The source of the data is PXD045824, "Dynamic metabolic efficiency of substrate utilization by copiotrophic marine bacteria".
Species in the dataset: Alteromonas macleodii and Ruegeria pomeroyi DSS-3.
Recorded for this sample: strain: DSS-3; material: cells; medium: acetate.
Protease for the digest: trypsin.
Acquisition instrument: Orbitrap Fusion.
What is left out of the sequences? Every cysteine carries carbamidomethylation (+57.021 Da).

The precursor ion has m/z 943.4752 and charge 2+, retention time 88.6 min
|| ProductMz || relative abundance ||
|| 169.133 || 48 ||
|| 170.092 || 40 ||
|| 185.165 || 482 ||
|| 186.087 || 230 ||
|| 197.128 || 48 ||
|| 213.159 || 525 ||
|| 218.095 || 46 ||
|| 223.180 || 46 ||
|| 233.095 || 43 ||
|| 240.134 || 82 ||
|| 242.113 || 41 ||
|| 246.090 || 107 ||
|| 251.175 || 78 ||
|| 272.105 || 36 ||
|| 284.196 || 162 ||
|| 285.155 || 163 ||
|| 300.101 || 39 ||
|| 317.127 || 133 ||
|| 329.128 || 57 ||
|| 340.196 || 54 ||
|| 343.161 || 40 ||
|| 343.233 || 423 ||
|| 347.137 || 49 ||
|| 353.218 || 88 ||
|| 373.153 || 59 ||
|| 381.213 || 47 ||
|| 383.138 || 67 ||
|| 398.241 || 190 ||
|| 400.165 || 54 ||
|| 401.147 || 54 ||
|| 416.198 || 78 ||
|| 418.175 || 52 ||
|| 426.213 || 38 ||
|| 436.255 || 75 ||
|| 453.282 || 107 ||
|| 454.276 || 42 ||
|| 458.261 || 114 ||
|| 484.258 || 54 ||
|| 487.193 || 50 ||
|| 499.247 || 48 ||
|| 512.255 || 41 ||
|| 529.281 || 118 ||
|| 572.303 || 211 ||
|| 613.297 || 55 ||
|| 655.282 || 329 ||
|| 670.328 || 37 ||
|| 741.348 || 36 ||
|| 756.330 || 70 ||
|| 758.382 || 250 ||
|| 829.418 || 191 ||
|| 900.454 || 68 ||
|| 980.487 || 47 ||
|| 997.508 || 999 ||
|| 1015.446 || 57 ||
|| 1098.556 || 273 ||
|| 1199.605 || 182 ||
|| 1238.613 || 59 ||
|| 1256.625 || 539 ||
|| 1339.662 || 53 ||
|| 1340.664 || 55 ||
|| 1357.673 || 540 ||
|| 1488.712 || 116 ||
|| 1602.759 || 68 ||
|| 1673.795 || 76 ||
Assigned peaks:
343.233 → y3
458.261 → y4
572.303 → y5
758.382 → y6
829.418 → y7
900.454 → y8
997.508 → y9
1098.556 → y10
1199.605 → y11
1256.625 → y12
1357.673 → y13
1488.712 → y14
1602.759 → y15
1673.795 → y16
213.159 → b2
284.196 → b3
398.241 → b4
529.281 → b5
741.348 → y6-NH3
980.487 → y9-NH3
1238.613 → y12-H2O
1339.662 → y13-H2O
381.213 → b4-NH3
512.255 → b5-NH3
613.297 → b6-NH3
670.328 → b7-NH3
185.165 → a2
169.133 → PV-CO internal
186.087 → AN internal
197.128 → PV internal
218.095 → NM-CO internal
233.095 → MT internal
240.134 → PAA internal
246.090 → NM internal
285.155 → VAN internal
317.127 → ANM internal
329.128 → NMT-H2O internal
347.137 → NMT internal
416.198 → VANM internal
418.175 → ANMT internal
426.213 → PAAW internal
487.193 → AWND internal
655.282 → PAAWND internal
1340.664 → y13-H2O iso1
What it could be:
1. IVANMTGTTPAAWNDPVK, 99%
PTMs: none | Formula: C83H132N22O26S | Calculated mass: 1884.9404 Da | Mass error: -2.4 ppm | Bonds covered: 14 of 17 | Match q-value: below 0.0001 | Protein: Sugar ABC transporter, periplasmic sugar-binding protein (SPO0379, Q5LXG2) | Residues: 178-195 | Residues whose order the peaks leave open: I1-V2, P16-K18